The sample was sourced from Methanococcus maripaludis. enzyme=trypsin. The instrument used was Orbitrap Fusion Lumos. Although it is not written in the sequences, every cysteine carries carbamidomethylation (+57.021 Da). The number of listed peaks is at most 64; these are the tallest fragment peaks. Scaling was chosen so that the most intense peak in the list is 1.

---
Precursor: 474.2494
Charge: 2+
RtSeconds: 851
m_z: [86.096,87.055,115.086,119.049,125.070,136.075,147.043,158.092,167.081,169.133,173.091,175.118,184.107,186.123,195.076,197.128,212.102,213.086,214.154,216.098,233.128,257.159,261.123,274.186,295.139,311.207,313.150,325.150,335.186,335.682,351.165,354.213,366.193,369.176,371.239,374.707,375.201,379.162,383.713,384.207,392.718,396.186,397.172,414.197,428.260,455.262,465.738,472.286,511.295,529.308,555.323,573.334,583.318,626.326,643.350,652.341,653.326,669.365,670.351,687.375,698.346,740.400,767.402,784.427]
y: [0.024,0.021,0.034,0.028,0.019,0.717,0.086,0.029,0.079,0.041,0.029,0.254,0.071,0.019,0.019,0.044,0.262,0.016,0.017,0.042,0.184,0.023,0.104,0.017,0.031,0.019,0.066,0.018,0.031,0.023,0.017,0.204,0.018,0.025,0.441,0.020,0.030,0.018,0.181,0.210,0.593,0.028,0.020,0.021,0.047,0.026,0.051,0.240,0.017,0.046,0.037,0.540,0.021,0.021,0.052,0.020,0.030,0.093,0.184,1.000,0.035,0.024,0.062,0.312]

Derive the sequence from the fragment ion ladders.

Precursor m/z 474.2494 at 2+ works out to 946.484 Da neutral mass.

y series read C-terminus first; origin at water plus a proton (19.018):
y1 175.118: +156.100 = R
y2 274.186: +99.068 = V
y3 371.239: +97.053 = P
y4 472.286: +101.047 = T
y5 573.334: +101.048 = T
y6 687.375: +114.041 = N
y7 784.427: +97.052 = P
From the last y ion up to MH+: 163.06 = Y

The sequence assigned to this spectrum is YPNTTPVR, and its computed mass is 946.487 Da.

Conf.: 99%
Marked peaks: imm N 87.06; imm Y 136.08; y1-NH3 158.09; int(PV-CO) 169.13; y1 175.12; int(PN-CO) 184.11; int(PV) 197.13; int(PN) 212.10; int(NT) 216.10; a2 233.13; y2-NH3 257.16; b2 261.12; y2 274.19; int(PNT-H2O) 295.14; int(PNT) 313.15; y6-H2O(2+) 335.19; y6-NH3(2+) 335.68; y3-NH3 354.21; y3 371.24; y7-H2O(2+) 383.71; y7-NH3(2+) 384.21; y7(2+) 392.72; int(PNTT) 414.20; y4-NH3 455.26; precursor-NH3(2+) 465.74; y4 472.29; y5-H2O 555.32; y5 573.33; y6-H2O 669.37; y6-NH3 670.35; y6 687.38; y7-NH3 767.40; y7 784.43